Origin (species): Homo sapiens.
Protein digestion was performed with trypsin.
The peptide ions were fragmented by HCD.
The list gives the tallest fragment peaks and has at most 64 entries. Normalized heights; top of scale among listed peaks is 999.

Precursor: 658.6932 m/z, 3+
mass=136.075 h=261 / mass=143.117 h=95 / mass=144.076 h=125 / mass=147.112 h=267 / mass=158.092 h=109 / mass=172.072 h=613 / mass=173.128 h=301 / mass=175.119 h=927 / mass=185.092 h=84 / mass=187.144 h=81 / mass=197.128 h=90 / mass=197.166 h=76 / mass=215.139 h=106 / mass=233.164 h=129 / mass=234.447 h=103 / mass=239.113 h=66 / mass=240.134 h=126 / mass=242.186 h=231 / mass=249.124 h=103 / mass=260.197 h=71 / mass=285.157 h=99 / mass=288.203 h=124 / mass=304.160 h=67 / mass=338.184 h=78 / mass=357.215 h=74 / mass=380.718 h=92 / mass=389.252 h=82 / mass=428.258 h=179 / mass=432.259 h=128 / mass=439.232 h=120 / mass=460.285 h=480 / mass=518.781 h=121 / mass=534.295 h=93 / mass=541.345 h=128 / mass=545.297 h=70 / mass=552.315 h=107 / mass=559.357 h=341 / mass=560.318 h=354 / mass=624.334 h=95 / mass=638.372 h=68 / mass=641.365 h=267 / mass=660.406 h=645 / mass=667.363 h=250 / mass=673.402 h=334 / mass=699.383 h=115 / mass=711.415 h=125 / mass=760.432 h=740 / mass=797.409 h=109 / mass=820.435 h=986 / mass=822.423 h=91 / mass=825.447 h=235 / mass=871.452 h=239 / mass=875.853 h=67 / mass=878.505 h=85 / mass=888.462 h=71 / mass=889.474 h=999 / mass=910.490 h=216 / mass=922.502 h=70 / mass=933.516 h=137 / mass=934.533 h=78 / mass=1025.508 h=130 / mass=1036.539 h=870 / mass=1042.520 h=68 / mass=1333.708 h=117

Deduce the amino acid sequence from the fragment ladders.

Charge 3+ and m/z 658.6932 put the neutral mass of the precursor at 1973.058 Da.

y series, C-terminal residue first, counted from water plus a proton (19.018):
y1 175.119: +156.101 = R
y2 304.160: +129.041 = E
y3 432.259: +128.099 = K
y4 560.318: +128.059 = Q
y5 673.402: +113.084 = L/I
y6 760.432: +87.030 = S
y7 889.474: +129.042 = E
y8 1036.539: +147.065 = F
y 1333.708: +297.169 = an unassigned stretch
Difference between MH+ and the last y ion: 640.36 = an unassigned stretch

b ions in order from the N-terminus, measured from a proton (1.007):
b 172.072: +171.065 = a gap consistent with G + N
b 285.157: +113.085 = L/I
b 641.365: +356.208 = an unassigned stretch
b 825.447: +184.082 = a gap consistent with P + S

Across the two ladders, b 825.447 to the complement of y 1036.539: 113.09 = L/I

Partial sequence: [171.065 Da]L[356.208 Da][184.082 Da]LFESLQKER. Each L may be isoleucine.

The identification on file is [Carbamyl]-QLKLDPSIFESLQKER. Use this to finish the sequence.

171.065: [Carbamyl]-Q, 171.064 by calculation
356.208: KLD, 356.206 by calculation
184.082: PS, 184.085 by calculation
Its calculated mass is 1973.058 Da, and the precursor gives 1973.058.

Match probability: 99%
Fragment ions:
144.076 a1
158.092 y1-NH3
172.072 b1
175.119 y1
185.092 internal-PS
242.186 internal-LK
285.157 b2
304.160 y2
357.215 internal-KLD
380.718 y6++
432.259 y3
518.781 y8++
534.295 b9-H2O++
560.318 y4
624.334 b5-NH3
641.365 b5
667.363 y11++
673.402 y5
699.383 b12-NH3++
760.432 y6
825.447 b7
871.452 y7-H2O
889.474 y7
1036.539 y8
1333.708 y11